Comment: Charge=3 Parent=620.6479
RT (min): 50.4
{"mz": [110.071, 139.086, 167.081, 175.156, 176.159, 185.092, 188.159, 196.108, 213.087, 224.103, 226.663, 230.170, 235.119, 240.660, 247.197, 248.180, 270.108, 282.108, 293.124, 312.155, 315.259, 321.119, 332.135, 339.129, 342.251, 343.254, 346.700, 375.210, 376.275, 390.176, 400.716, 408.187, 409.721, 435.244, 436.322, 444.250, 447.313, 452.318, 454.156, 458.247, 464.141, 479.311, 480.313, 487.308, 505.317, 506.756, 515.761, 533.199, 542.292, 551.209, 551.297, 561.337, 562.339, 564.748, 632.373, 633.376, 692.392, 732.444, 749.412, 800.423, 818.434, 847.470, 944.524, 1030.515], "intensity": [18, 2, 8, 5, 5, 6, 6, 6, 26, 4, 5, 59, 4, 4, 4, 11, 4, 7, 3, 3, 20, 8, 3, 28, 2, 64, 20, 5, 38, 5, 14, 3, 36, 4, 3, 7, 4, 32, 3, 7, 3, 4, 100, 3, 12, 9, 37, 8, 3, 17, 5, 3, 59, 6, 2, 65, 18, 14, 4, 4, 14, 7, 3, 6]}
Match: [TMT6plex]-LHPDGS[Phospho]PDVAGEK[TMT6plex]
Conf.: 99%
PTMs: a TMT 6/10/11-plex tag on the N-terminus, phosphorylation on S6 and a TMT 6/10/11-plex tag on K13; Formula: C72[13C]8H129N18[15N]2O28P; Share of listed intensity explained: 77%; Cleavages seen: 11 of 12; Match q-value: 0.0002; Species: Homo sapiens; Measured neutral mass: 1858.922 Da; Order taken from the database: P3-D4
Fragment matches: 110.071 imm(H), 185.092 internal PD-CO, 213.087 internal PD, 230.170 whole tag, 235.119 internal HP, 240.660 b2^2, 270.108 internal PDG, 312.155 internal PDV, 315.259 a1, 343.254 b1, 346.700 b4^2, 375.210 b5^2, 376.275 y1, 409.721 b6-H3PO4^2, 452.318 a2, 458.247 b7-H3PO4^2, 480.313 b2, 487.308 y2-H2O, 505.317 y2, 515.761 b8-H3PO4^2, 562.339 y3, 564.748 b8^2, 633.376 y4, 692.392 b4, 732.444 y5, 749.412 b5, 818.434 b6-H3PO4, 847.470 y6, 944.524 y7, 1030.515 b8-H3PO4

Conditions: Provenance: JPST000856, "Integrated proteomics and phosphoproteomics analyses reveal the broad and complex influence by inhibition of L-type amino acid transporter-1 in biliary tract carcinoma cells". The sample analysed here came from Homo sapiens. The sample: strain: KKU-213; material: biliary tract cancer cells; extract: IMAC phosphopeptide enrichment. Digested with trypsin. The experiment used Q Exactive as its mass spectrometer.